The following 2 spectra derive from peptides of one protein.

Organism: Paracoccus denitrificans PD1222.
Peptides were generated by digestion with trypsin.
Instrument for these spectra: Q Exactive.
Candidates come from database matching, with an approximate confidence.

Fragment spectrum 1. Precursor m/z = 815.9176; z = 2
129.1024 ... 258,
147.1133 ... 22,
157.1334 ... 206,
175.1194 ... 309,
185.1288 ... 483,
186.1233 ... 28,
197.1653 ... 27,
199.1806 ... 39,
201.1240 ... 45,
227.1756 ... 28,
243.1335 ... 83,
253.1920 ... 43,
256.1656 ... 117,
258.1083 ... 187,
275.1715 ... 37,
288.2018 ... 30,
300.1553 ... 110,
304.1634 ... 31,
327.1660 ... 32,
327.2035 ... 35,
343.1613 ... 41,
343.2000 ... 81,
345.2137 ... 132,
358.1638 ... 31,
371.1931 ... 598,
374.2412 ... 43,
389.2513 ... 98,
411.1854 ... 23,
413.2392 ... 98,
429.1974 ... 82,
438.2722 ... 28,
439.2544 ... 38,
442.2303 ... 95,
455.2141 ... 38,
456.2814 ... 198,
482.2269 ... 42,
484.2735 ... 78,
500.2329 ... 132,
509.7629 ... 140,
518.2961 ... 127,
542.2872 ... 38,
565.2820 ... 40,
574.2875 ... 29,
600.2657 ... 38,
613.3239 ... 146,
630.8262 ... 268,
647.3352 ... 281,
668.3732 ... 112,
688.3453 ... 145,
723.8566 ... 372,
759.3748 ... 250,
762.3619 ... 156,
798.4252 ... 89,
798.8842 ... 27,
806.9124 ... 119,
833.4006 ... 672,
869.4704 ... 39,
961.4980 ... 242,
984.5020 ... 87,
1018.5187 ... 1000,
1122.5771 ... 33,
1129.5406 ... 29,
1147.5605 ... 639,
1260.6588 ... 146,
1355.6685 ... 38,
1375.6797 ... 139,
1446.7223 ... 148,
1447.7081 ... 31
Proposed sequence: LAADLEGKADEETIR
Estimated probability: 99%
Fragment matches: y9+ (1018.5187), y7+ (833.4006), y10+ (1147.5605), b4+ (371.1931), b2+ (185.1288), y13++ (723.8566), y1+ (175.1194), y5+ (647.3352), y11++ (630.8262), y14++ (759.3748), y8+ (961.4980), a2+ (157.1334), a5+ (456.2814), int AAD (258.1083), y6+ (762.3619), y13+ (1446.7223), y11+ (1260.6588), b6+ (613.3239), y12++ (688.3453), y9++ (509.7629), y12+ (1375.6797), y4+ (518.2961), precursor-H2O++ (806.9124), b3+ (256.1656), int ADL (300.1553), y3+ (389.2513), b8+ (798.4252), b10+ (984.5020), int LE (243.1335), int ADLE (429.1974), a4+ (343.2000), b5+ (484.2735), y10-H2O++ (565.2820), b9+ (869.4704), int DLE (358.1638), y2+ (288.2018), y10-H2O+ (1129.5406), y10++ (574.2875), int GK (186.1233)

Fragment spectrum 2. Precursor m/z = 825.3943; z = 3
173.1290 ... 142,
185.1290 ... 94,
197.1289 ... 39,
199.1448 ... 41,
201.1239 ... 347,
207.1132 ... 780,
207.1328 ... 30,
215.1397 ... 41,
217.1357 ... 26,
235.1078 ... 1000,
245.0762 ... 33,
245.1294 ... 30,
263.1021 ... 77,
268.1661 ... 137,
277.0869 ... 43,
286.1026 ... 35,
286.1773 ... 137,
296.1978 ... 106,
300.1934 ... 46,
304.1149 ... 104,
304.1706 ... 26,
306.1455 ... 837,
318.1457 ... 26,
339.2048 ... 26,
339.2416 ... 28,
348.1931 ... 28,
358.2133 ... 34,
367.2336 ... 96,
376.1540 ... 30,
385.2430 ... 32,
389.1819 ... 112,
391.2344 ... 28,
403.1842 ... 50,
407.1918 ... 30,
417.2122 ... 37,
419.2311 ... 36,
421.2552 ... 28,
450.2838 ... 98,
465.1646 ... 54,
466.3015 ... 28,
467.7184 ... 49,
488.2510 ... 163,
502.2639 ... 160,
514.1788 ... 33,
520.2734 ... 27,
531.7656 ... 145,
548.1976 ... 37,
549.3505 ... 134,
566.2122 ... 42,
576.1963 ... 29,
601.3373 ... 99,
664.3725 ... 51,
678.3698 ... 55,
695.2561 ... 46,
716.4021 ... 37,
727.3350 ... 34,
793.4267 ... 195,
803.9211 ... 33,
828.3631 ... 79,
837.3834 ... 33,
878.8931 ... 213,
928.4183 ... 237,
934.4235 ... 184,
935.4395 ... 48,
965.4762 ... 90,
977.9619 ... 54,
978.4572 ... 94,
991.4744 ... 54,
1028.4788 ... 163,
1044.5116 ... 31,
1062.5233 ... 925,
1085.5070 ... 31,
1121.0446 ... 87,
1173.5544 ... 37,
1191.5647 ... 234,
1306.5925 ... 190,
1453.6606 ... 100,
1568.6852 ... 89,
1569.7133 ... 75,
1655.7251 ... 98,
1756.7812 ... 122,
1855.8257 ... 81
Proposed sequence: AYALTVVTSDFDEPGDEDVFRK
Estimated probability: 99%
Fragment matches: b2+ (235.1078), y9+ (1062.5233), b3+ (306.1455), a2+ (207.1132), int TV (201.1239), y16++ (928.4183), y10+ (1191.5647), y15++ (878.8931), y6+ (793.4267), y11+ (1306.5925), y18++ (1028.4788), b5-H2O+ (502.2639), y9++ (531.7656), int TV-CO (173.1290), int ALT-H2O (268.1661), int ALT (286.1773), y4+ (549.3505), y15+ (1756.7812), int TSD (304.1149), y12+ (1453.6606), b6-H2O+ (601.3373), y14+ (1655.7251), y3+ (450.2838), y17++ 13C (978.4572), int AL (185.1290), y8+ (965.4762), y13+ (1568.6852), y16+ (1855.8257), y14++ (828.3631), int DF (263.1021), int SDFD (465.1646), y17++ (977.9619), y5+ (664.3725), int VTSD (403.1842), int TVV (300.1934), int LT (215.1397), int VV (199.1448), int LT-H2O (197.1289), y10-H2O+ (1173.5544), b4+ (419.2311), int TSD-H2O (286.1026), y12++ (727.3350), int PGDED (514.1788), int DE (245.0762), int ALTV (385.2430), y9-H2O+ (1044.5116), a4+ (391.2344), int YAL (348.1931), b5+ (520.2734), y3-NH3++ (217.1357)

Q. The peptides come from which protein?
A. DUF1476 domain-containing protein (Pden_2862, A1B602).

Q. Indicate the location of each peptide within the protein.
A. AYALTVVTSDFDEPGDEDVFRK (50-71), LAADLEGKADEETIR (72-86).

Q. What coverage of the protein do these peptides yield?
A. They account for 37 of the protein's 104 residues (36%).